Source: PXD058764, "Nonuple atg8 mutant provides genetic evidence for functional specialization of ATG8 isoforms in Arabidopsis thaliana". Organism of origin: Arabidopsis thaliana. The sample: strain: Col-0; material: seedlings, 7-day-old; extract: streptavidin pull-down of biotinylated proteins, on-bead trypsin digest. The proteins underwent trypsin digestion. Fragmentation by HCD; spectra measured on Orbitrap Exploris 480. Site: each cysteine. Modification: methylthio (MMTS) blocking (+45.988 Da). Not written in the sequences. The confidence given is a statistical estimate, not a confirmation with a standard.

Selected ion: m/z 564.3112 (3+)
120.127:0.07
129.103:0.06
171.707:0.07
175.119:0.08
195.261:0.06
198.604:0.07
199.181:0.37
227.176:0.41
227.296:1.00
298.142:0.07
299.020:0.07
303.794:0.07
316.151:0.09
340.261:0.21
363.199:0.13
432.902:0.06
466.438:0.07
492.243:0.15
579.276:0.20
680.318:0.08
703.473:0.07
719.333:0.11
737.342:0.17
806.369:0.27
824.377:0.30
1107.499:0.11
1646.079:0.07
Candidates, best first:
#1 LLLLLDSVSGTSETSR, probability 99%
Modifications: none; Molecular formula: C72H127N19O27; Monoisotopic mass: 1689.9149 Da; Error: -1.8 ppm; Precursor neutral mass: 1689.912 Da; Order taken from the database: L4-V8, T14-S15
Peak labels:
227.176  b2
199.181  a2
824.377  y8
806.369  y8-H2O
340.261  b3
579.276  y5
737.342  y7
492.243  y4
363.199  y3
719.333  y7-H2O
1107.499  y11-H2O
316.151  internal LDS
680.318  y6
175.119  y1
298.142  internal LDS-H2O